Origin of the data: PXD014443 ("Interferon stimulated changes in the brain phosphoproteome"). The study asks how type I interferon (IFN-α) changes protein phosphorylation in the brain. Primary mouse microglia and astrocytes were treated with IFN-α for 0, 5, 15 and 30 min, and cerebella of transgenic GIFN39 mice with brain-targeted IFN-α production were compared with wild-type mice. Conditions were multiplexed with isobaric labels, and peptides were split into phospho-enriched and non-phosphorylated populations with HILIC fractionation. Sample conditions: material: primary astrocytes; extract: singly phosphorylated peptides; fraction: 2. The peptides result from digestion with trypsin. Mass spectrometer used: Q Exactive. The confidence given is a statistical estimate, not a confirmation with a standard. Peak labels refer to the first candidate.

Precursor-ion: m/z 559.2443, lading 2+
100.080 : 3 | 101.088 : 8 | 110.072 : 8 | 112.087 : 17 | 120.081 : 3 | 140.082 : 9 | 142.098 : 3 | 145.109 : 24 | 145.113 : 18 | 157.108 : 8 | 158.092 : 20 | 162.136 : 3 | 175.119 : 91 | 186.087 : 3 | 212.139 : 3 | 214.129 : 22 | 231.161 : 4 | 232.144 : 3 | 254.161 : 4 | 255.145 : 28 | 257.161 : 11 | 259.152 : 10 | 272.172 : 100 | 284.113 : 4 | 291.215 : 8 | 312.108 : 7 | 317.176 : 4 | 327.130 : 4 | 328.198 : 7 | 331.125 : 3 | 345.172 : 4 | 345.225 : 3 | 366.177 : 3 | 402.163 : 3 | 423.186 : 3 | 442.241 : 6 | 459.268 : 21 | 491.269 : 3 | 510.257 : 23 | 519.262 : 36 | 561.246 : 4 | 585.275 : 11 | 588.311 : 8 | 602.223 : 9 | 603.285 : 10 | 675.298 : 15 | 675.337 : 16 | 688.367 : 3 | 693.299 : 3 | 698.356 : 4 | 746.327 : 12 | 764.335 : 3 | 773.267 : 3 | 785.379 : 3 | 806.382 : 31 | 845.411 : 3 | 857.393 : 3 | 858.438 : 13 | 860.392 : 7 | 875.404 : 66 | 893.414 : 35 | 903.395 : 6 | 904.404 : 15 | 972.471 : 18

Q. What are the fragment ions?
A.
112.087  imm. R-NH3
145.109  whole tag
157.108  y1-H2O
158.092  y1-NH3
175.119  y1
257.161  y2-NH3
284.113  a1
312.108  b1
328.198  y3-NH3
331.125  SEN internal
345.172  b2-H3PO4
345.225  y3
402.163  SENA internal
442.241  y4-NH3
459.268  y4
510.257  precursor-H3PO4(2+)
561.246  b4-H3PO4
588.311  y5
675.337  y6
746.327  b6-H3PO4
773.267  b5
806.382  y7

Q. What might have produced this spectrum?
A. [iTRAQ4plex]-S[Phospho]MSENAVR
How sure: very high

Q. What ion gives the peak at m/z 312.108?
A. m/z 312.108: b1, the first residue (S), charge 1+.